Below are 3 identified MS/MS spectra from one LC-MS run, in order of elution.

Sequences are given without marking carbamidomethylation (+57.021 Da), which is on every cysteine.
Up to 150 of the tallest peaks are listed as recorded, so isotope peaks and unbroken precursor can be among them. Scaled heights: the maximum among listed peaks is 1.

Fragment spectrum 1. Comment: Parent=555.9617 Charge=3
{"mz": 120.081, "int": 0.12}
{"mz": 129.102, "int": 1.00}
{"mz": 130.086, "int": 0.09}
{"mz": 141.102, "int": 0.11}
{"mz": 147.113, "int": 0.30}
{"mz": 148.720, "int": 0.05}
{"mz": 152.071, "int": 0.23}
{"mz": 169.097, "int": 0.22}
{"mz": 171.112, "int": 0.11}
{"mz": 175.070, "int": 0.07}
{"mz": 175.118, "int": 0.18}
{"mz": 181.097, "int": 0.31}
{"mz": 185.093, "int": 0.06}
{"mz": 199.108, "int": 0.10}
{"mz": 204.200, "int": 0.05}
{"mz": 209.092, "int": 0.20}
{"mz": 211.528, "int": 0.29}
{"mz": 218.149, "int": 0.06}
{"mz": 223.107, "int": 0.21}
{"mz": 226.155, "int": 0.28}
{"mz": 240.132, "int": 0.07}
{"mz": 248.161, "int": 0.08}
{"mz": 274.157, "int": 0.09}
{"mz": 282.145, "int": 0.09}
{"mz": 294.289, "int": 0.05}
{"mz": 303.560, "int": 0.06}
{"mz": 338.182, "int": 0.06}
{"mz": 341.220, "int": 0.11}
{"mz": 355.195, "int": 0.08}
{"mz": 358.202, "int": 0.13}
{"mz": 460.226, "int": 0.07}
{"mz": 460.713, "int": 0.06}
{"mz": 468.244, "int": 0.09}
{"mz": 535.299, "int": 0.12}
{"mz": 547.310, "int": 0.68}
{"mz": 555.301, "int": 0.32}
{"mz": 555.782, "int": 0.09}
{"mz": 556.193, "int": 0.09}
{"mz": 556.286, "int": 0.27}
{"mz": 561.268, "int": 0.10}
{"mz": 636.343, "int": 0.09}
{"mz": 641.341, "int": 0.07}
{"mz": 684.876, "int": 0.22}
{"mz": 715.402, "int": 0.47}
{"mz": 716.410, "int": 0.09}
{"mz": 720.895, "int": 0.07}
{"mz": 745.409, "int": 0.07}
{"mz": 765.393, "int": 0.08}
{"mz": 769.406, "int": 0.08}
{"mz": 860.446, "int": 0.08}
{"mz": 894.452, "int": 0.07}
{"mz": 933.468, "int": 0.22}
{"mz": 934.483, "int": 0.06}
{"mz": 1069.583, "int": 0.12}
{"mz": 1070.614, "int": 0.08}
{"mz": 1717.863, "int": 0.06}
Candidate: EPAPTTPKEPAPTTTK
How sure: strong, 90%
Close rivals: none
Ion assignments: 147.11 -> y1+ +K, 248.16 -> y2+ +T, 547.31 -> y5+ +PTT, 274.16 -> y5++, 715.40 -> y7+ +PA, 358.20 -> y7++, 1069.58 -> y10+ +PKE, 535.30 -> y10++, 636.34 -> y12++ +TT, 684.88 -> y13++ +P, 129.10 -> y1-H2O+, 130.09 -> y1-NH3+, 209.09 -> b2-H2O+, 933.47 -> b9-H2O+, 199.11 -> a2+, 355.20 -> internal-PKE, 468.24 -> internal-PAPTT, 716.41 -> y7+ isotope

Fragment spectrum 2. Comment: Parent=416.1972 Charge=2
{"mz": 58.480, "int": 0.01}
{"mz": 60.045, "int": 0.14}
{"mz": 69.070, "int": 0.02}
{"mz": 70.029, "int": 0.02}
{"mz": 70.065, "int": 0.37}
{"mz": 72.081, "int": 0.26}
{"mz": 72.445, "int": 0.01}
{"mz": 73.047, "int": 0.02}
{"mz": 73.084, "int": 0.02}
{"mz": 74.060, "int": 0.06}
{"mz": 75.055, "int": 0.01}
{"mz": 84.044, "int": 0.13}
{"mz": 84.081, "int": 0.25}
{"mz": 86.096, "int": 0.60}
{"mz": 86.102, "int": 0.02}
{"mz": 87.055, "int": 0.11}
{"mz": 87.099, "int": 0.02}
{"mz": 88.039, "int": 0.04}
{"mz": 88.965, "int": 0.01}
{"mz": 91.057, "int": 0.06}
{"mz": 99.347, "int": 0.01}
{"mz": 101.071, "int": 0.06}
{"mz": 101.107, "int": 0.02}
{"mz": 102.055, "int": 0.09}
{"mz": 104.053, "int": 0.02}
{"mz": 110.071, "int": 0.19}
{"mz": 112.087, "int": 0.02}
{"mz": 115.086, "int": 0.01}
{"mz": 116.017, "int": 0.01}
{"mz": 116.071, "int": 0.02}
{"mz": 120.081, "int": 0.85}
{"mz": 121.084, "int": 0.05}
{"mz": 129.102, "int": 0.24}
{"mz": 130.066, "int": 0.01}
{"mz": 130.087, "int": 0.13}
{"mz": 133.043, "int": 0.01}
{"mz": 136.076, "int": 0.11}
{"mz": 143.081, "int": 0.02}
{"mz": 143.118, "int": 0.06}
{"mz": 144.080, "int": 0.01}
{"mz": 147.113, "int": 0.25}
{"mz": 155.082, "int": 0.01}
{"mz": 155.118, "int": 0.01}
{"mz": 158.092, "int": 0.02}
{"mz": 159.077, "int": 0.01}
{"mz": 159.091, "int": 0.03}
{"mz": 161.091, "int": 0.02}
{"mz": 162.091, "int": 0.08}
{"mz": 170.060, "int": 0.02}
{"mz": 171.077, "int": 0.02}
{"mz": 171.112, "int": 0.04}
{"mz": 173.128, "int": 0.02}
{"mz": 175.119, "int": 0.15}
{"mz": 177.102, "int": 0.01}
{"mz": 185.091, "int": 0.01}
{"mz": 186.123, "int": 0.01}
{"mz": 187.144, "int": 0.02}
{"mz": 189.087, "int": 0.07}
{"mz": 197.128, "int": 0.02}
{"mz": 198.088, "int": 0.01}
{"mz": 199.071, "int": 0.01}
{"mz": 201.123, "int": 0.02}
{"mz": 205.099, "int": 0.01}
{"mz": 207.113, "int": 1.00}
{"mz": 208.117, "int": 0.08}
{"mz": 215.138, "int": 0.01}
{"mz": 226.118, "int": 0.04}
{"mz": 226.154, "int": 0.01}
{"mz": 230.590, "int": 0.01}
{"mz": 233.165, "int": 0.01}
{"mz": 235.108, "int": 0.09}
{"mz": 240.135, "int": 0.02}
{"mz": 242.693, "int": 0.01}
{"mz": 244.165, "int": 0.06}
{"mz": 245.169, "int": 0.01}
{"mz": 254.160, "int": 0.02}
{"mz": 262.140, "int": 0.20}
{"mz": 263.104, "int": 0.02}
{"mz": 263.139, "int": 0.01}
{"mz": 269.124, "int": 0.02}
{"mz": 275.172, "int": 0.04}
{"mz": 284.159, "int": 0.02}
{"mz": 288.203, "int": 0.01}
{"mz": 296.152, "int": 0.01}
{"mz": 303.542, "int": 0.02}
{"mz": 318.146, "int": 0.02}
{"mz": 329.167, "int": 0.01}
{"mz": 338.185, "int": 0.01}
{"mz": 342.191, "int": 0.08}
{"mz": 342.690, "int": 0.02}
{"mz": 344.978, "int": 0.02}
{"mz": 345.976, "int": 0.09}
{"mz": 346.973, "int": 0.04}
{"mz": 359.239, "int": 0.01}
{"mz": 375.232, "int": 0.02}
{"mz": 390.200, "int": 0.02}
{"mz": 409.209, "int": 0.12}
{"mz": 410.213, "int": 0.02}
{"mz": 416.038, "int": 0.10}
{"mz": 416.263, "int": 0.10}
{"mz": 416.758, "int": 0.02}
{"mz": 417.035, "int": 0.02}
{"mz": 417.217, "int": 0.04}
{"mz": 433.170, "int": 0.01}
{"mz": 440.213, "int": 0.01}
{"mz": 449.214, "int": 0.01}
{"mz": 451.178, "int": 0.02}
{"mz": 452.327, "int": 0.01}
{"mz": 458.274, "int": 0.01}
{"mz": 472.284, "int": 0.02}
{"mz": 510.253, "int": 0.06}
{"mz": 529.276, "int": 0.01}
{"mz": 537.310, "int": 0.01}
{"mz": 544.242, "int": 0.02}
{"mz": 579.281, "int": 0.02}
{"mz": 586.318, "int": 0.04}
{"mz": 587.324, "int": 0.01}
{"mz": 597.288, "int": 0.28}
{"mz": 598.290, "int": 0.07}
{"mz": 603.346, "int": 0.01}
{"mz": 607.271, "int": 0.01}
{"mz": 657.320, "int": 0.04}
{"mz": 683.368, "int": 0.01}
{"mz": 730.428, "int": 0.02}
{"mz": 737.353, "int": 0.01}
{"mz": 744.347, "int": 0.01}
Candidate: SFSTFDK
How sure: very strong, 99%
Close rivals: none
Ion assignments: 147.11 -> y1+ +K, 262.14 -> y2+ +D, 409.21 -> y3+ +F, 510.25 -> y4+ +T, 597.29 -> y5+ +S, 235.11 -> b2+ +SF, 129.10 -> y1-H2O+, 130.09 -> y1-NH3+, 579.28 -> y5-H2O+, 60.05 -> a1+, 207.11 -> a2+, 161.09 -> internal-ST-CO, 171.08 -> internal-ST-H2O, 189.09 -> internal-ST, 263.10 -> internal-FD, 74.06 -> imm(T), 84.08 -> imm(K-NH3), 88.04 -> imm(D), 101.11 -> imm(K), 120.08 -> imm(F), 121.08 -> imm(F) isotope, 208.12 -> a2+ isotope, 410.21 -> y3+ isotope, 598.29 -> y5+ isotope

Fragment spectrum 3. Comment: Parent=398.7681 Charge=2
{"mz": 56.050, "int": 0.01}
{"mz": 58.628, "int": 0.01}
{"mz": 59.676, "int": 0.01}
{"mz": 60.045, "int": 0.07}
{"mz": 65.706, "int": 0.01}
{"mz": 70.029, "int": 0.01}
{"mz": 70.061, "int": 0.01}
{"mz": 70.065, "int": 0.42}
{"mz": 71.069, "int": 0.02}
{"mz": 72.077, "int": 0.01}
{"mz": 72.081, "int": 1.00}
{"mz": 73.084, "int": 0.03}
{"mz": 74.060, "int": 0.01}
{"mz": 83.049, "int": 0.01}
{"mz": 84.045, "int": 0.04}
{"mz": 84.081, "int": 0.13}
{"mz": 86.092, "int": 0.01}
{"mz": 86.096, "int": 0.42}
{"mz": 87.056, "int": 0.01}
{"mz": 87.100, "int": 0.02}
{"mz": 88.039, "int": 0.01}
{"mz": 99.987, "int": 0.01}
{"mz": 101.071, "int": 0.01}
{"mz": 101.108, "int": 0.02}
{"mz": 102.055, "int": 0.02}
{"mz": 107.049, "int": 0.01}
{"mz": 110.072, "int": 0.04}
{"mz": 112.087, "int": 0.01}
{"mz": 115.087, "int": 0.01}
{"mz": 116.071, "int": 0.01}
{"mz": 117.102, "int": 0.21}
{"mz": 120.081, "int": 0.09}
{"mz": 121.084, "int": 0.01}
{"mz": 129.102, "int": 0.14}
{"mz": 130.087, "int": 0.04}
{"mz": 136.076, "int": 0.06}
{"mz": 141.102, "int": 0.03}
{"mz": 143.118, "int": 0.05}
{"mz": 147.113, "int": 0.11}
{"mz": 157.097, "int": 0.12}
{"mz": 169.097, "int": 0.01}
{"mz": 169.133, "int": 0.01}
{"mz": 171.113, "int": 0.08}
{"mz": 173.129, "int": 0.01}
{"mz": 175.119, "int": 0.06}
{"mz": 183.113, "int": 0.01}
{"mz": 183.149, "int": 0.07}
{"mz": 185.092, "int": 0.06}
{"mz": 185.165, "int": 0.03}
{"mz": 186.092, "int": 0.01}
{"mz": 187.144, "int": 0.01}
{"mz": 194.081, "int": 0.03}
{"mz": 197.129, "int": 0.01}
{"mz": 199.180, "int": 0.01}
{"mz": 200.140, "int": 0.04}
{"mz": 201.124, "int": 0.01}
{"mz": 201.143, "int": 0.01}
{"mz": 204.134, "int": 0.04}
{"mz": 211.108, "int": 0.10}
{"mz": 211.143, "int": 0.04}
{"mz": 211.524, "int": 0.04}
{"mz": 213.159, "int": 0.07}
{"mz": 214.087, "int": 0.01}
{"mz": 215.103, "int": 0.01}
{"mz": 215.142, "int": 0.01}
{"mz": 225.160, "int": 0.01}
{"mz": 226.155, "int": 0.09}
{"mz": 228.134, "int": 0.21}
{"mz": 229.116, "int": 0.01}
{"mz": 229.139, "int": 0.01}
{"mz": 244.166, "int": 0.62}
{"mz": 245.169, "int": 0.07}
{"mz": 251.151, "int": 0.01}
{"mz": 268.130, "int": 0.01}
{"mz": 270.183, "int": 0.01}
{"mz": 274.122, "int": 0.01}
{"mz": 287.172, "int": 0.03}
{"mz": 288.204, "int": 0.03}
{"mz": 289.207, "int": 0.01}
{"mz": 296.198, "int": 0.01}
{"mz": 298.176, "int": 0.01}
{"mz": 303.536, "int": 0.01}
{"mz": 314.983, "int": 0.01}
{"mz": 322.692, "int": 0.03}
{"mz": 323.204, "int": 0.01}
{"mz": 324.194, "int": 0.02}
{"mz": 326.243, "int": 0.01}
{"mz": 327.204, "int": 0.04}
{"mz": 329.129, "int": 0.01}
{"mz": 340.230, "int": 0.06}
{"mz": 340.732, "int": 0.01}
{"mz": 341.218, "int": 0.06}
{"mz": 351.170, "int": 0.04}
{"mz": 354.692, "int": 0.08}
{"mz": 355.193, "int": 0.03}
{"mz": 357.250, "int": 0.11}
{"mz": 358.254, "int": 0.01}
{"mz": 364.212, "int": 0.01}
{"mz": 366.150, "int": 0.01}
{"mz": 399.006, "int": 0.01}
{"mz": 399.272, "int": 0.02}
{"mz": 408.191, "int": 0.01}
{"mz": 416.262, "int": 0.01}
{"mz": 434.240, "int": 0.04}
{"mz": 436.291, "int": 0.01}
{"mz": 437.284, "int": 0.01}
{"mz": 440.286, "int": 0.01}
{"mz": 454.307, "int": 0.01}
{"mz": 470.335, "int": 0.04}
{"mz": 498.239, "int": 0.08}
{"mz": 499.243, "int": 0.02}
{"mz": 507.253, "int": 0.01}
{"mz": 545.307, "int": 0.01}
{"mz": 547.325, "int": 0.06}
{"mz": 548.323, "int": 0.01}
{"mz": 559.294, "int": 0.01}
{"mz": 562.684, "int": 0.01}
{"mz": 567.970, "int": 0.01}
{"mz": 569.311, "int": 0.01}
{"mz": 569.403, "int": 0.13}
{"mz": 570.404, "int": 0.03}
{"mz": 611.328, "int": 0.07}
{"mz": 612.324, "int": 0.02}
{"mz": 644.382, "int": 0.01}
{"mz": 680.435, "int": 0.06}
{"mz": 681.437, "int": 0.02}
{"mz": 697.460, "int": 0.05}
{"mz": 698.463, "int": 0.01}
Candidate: VQVILPK
How sure: very strong, 99%
Close rivals: none
Ion assignments: 147.11 -> y1+ +K, 244.17 -> y2+ +P, 357.25 -> y3+ +L, 470.34 -> y4+ +I, 569.40 -> y5+ +V, 697.46 -> y6+ +Q, 228.13 -> b2+ +VQ, 327.20 -> b3+ +V, 440.29 -> b4+ +I, 129.10 -> y1-H2O+, 130.09 -> y1-NH3+, 226.16 -> y2-H2O+, 680.44 -> y6-NH3+, 211.11 -> b2-NH3+, 200.14 -> a2+, 183.15 -> internal-LP-CO, 185.17 -> internal-VI-CO, 211.14 -> internal-LP, 213.16 -> internal-VI, 326.24 -> internal-VIL, 341.22 -> internal-QVI, 70.07 -> imm(P), 72.08 -> imm(V), 84.05 -> imm(Q-NH3), 84.08 -> imm(K-NH3), 86.10 -> imm(L/I), 101.07 -> imm(Q), 101.11 -> imm(K), 71.07 -> imm(P) isotope, 73.08 -> imm(V) isotope, 87.10 -> imm(L/I) isotope, 201.14 -> a2+ isotope, 229.14 -> b2+ isotope, 245.17 -> y2+ isotope, 358.25 -> y3+ isotope, 570.40 -> y5+ isotope, 681.44 -> y6-NH3+ isotope, 698.46 -> y6+ isotope

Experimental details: The specimen is from Homo sapiens. Peptides were produced with trypsin as the protease. Instrument: Q Exactive HF (fragmentation by HCD).